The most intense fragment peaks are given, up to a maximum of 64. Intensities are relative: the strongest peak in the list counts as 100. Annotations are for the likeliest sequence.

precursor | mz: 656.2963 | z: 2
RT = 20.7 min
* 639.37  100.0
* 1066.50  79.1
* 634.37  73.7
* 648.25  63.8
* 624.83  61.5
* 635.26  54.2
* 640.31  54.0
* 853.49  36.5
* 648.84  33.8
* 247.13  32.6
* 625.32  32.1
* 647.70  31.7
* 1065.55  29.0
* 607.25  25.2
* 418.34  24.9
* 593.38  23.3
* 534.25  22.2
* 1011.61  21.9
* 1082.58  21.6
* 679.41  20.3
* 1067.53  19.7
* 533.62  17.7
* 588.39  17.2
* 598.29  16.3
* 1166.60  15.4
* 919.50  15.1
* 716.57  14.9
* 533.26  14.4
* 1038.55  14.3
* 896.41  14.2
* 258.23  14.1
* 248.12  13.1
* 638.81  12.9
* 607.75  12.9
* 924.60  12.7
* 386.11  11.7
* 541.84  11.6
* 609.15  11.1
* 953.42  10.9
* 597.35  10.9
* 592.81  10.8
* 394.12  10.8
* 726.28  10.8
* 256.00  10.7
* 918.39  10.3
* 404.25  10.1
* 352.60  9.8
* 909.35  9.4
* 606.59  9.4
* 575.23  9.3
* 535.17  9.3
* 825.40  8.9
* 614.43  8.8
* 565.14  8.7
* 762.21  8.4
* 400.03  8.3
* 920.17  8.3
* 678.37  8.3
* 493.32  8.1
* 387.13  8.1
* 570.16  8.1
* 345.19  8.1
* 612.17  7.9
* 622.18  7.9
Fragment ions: 404.25 y3 +EQK, 533.26 y4 +E, 634.37 y5 +T, 918.39 y8 +NGI, 1065.55 y9 +M(+15.99), 247.13 b2 +VM(+15.99), 394.12 b3 +M(+15.99), 565.14 b5 +NG, 678.37 b6 +I, 258.23 y2-NH3, 647.70 prec-H2O++, 648.25 prec-NH3++
Best match: VM(+15.99)M(+15.99)NGITEEQK (99%)
Molecular formula: C52H90N14O21S2
Calculated mass: 1310.5846 Da
Precursor mass error: -5.0 ppm
Bonds covered: 6 of 10
Measured neutral mass: 1310.578 Da
Stretches of unproven order: V1-M2, N4-G5, E9-K11

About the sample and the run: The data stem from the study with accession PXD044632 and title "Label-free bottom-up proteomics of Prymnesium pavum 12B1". The sample was taken from Prymnesium parvum. Experimental condition: strain: 12B1; material: lyophilized cell pellet; extract: tryptic peptides (urea/SDS lysate). The sample was digested using trypsin. Acquisition: CID on Orbitrap Fusion. Fragments were measured at unit resolution, so match them within 0.5 m/z.